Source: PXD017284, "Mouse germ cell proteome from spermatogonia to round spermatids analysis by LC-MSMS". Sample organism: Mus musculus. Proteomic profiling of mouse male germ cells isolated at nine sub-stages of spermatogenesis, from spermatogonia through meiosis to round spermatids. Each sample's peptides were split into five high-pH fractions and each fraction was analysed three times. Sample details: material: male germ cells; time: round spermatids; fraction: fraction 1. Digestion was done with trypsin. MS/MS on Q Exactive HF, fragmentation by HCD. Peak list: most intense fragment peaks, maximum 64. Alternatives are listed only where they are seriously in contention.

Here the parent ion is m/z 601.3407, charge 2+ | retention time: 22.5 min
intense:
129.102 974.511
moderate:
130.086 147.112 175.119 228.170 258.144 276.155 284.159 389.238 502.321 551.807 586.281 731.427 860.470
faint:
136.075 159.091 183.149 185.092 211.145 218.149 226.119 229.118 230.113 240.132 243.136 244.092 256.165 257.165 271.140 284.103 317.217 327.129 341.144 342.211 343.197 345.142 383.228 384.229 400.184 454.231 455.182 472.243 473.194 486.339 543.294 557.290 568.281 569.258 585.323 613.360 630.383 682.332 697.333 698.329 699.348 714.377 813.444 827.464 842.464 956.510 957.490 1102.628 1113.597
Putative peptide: VKNETQLLEK [secure]
Precursor error: -3.8 ppm
Cleavages seen: 9 of 9
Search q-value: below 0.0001
Protein match: Coiled-coil domain-containing protein 39 (Ccdc39, Q9D5Y1)
Precursor neutral mass: 1200.667 Da
Order not shown by the fragments: none
Ion assignments: y1-H2O 129.102 | y1-NH3 130.086 | y1 147.112 | b2-NH3 211.145 | b2 228.170 | int TQ 230.113 | int NE 244.092 | y2-H2O 258.144 | y2 276.155 | int NET-H2O 327.129 | b3 342.211 | int TQL 343.197 | int NET 345.142 | y3 389.238 | b4-NH3 454.231 | int NETQ 473.194 | y4 502.321 | y9-NH3(2+) 543.294 | y9(2+) 551.807 | y5 630.383 | y6 731.427 | b7 813.444 | y7-H2O 842.464 | y7 860.470 | y8-H2O 956.510 | y8-NH3 957.490 | y8 974.511